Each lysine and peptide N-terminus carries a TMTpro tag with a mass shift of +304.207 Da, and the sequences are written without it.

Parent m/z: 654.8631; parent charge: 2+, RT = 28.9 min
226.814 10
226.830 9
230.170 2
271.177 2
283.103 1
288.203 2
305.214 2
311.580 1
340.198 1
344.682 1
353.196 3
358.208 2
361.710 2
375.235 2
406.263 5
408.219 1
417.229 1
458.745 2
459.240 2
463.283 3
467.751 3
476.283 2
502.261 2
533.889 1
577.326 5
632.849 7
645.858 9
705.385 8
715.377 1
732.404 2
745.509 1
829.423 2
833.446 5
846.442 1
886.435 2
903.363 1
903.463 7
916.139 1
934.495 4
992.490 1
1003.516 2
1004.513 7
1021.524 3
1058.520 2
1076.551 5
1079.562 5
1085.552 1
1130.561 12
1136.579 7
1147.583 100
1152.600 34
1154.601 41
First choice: TGNQQTSLR
Confidence in the match: 99%
Modified residues: only the fixed ones
Chemical formula: C47[13C]7H94N16[15N]2O19
Calculated mass: 1307.7118 Da
Matched intensity: 21%
Cleavages seen: 7 of 8
Neutral mass: 1307.712 Da
Stretches of unproven order: L8-R9
Labelled peaks: 271.18 = y2-17; 288.20 = y2; 305.21 = tag ion; 358.21 = y3-17; 375.24 = y3; 406.26 = b1; 463.28 = b2; 476.28 = y4; 577.33 = b3; 645.86 = precursor-18(2+); 705.39 = b4; 715.38 = y6-17; 732.40 = y6; 829.42 = y7-17; 833.45 = b5; 846.44 = y7; 886.44 = y8-17; 903.46 = y8; 934.50 = b6; 1003.52 = b7-18; 1021.52 = b7

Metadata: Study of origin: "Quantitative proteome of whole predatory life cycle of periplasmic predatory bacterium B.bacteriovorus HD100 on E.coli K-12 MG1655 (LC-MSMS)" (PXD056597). Taxonomy: Bdellovibrio bacteriovorus HD100. Digest: trypsin. Data acquired on Orbitrap Fusion Lumos.